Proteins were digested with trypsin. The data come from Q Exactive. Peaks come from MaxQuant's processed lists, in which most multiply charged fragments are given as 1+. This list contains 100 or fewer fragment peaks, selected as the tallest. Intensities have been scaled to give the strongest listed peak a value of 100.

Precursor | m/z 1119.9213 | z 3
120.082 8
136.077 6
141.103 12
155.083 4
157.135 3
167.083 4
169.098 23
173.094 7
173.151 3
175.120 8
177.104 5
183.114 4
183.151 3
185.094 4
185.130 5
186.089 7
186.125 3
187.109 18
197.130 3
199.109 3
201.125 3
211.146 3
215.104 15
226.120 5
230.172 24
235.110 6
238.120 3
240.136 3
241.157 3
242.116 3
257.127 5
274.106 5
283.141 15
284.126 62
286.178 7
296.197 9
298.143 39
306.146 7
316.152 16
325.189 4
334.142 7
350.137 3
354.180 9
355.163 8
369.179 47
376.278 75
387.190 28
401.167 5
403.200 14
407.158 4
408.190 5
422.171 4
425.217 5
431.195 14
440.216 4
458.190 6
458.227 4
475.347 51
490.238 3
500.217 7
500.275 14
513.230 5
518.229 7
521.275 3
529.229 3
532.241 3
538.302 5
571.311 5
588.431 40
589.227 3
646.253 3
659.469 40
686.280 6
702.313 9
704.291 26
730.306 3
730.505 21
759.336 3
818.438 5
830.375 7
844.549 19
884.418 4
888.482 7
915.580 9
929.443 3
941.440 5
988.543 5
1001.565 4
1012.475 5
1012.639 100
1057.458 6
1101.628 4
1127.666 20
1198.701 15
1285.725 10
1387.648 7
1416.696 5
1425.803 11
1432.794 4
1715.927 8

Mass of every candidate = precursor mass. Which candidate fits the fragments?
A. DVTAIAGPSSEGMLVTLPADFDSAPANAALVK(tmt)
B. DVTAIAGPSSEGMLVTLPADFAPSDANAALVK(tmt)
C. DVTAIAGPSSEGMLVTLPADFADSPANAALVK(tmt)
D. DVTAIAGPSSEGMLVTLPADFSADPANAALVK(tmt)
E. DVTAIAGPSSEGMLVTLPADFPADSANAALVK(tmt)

Candidate D.

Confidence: almost certain, 99%
What each peak is: 120.082 = imm F; 141.103 = internal PA-CO; 155.083 = internal GP; 157.135 = internal AI-CO; 167.083 = internal PS-H2O; 169.098 = internal PA; 173.094 = internal TA; 183.114 = internal VT-H2O; 183.151 = internal LP-CO; 185.094 = internal PS; 185.130 = internal AI; 186.089 = internal AN; 187.109 = a2; 201.125 = internal VT; 211.146 = internal LP; 215.104 = b2; 226.120 = internal AGP; 230.172 = whole tag; 235.110 = internal FS; 242.116 = internal GPS; 257.127 = internal ANA; 274.106 = internal SEG; 283.141 = internal PAN; 284.126 = internal PAD; 286.178 = internal TAI; 298.143 = b3-H2O; 306.146 = internal FSA; 316.152 = b3; 334.142 = internal ADF; 350.137 = internal DFS; 354.180 = internal PANA; 355.163 = internal ADPA; 369.179 = b4-H2O; 376.278 = y1; 387.190 = b4; 401.167 = internal PSSE; 425.217 = internal PANAA; 431.195 = internal EGML; 458.190 = internal PSSEG; 475.347 = y2; 500.275 = b5; 518.229 = internal PADFS; 538.302 = internal PANAAL; 571.311 = b6; 588.431 = y3; 589.227 = internal PSSEGM; 659.469 = y4; 730.505 = y5; 844.549 = y6; 915.580 = y7; 1012.639 = y8; 1127.666 = y9; 1198.701 = y10; 1285.725 = y11; 1432.794 = y12; 1715.927 = y15